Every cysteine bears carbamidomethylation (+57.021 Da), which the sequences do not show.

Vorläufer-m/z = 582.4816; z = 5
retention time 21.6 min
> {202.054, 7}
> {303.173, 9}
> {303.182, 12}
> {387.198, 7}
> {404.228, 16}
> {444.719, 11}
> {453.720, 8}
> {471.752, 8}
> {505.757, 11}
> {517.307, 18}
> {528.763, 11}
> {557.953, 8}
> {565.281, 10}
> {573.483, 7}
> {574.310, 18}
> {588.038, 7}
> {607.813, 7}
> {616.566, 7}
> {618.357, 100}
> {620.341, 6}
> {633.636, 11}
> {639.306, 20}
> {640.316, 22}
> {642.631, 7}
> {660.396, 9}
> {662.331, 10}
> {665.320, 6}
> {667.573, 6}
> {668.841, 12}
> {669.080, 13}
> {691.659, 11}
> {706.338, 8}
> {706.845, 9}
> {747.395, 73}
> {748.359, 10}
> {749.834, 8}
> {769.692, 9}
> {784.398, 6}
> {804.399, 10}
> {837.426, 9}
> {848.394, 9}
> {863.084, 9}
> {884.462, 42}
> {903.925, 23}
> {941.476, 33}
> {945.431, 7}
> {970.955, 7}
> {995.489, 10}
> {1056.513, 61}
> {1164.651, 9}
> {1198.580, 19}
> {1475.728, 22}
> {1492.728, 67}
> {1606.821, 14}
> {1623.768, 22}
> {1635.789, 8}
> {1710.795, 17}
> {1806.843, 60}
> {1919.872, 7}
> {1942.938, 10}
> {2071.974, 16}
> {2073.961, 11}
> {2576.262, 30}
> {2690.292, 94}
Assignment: SMNNVGRPTRPEAANDAAN(deam)GHETLTGAR (0.90)
Mods: deamidation on N19; Elemental formula: C116H190N42O44S; Explained intensity: 47%; Protein: Probable glycine dehydrogenase (decarboxylating) subunit 2 (gcvPB, A0A0H3CCC5); Order not shown by the fragments: S1-M2, N4-A13, A14-D16, G26-R28
Ion assignments: y3 = 303.182 | y4-NH3 = 387.198 | y4 = 404.228 | y5 = 517.307 | y10++ = 528.763 | y6 = 618.357 | y7 = 747.395 | y15++ = 749.834 | y8 = 884.462 | y9 = 941.476 | y10 = 1056.513 | y12 = 1198.580 | b16 = 1710.795 | y25 = 2576.262 | y26 = 2690.292

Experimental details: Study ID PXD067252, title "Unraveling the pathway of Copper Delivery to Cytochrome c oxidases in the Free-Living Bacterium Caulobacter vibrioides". The biological source of the sample is Caulobacter vibrioides NA1000. Recorded for this sample: strain: NA1000; material: whole cells. The peptides come from proteins digested with trypsin. Recorded on timsTOF Pro.